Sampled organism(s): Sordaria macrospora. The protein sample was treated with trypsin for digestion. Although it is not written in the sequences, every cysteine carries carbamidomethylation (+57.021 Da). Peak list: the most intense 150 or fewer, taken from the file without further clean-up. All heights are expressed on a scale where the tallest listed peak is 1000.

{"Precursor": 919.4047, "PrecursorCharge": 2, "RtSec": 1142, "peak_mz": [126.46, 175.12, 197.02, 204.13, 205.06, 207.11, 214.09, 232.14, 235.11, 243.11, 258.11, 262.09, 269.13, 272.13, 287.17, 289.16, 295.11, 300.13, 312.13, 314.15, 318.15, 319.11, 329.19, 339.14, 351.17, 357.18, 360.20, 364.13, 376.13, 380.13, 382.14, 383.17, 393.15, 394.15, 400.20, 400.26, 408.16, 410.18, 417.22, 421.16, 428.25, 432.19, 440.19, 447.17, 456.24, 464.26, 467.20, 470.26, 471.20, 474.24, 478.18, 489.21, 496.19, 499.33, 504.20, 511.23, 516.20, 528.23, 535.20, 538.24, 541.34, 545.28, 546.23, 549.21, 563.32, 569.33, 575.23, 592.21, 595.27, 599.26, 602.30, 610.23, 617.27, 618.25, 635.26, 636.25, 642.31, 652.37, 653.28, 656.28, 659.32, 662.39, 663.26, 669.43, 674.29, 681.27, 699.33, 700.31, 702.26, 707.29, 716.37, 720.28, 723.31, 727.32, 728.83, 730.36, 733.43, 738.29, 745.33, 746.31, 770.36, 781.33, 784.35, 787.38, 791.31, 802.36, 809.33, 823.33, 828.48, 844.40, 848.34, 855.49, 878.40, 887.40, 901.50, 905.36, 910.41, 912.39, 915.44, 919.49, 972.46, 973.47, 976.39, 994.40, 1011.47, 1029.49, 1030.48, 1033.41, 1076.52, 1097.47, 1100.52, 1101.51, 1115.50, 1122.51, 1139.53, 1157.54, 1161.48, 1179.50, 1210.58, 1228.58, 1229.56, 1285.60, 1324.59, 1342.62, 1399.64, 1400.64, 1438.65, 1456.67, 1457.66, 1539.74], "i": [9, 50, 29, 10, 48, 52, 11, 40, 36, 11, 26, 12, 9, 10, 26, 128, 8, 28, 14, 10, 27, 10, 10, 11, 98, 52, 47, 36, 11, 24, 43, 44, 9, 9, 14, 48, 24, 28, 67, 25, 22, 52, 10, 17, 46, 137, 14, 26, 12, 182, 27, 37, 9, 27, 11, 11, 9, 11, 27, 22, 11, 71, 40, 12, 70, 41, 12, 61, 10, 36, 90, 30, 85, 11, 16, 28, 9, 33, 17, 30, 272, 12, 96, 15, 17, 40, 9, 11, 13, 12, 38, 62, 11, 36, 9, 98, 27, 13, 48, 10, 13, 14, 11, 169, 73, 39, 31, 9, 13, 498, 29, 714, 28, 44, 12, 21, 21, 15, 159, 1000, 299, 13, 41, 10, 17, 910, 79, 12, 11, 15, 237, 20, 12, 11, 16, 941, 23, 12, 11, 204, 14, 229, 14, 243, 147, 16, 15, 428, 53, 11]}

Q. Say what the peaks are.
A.
175.12	y1
232.14	y2
289.16	y3
360.20	y4
417.22	y5
474.24	y6
545.28	y7
602.30	y8
659.32	y9
730.36	y10
787.38	y11
844.40	y12
915.44	y13
972.46	y14
1029.49	y15
1100.52	y16
1157.54	y17
1228.58	y18
1285.60	y19
1342.62	y20
1399.64	y21
1456.67	y22
728.83	y22++
802.36	y23++
235.11	b2
382.14	b3
496.19	b5
610.23	b7
681.27	b8
738.29	b9
809.33	b10
994.40	b13
1179.50	b16
272.13	y3-NH3
400.20	y5-NH3
770.36	y11-NH3
318.15	b3-CH4SO
364.13	b3-H2O
421.16	b4-H2O
432.19	b5-CH4SO
478.18	b5-H2O
489.21	b6-CH4SO
535.20	b6-H2O
546.23	b7-CH4SO
592.21	b7-H2O
617.27	b8-CH4SO
663.26	b8-H2O
674.29	b9-CH4SO
720.28	b9-H2O
745.33	b10-CH4SO
791.31	b10-H2O
848.34	b11-H2O
905.36	b12-H2O
976.39	b13-H2O
1033.41	b14-H2O
1161.48	b16-H2O
207.11	a2
653.28	a8
781.33	a10
910.41	prec-H2O++
205.06	internal-M(ox)G
243.11	internal-GGGA
262.09	internal-M(ox)GG
295.11	internal-FM(ox)
319.11	internal-M(ox)GGG
973.47	y14 isotope

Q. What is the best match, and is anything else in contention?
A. SFM(ox)GGGGAGAGGAGGAGGAGGAGGR (prob. 99%)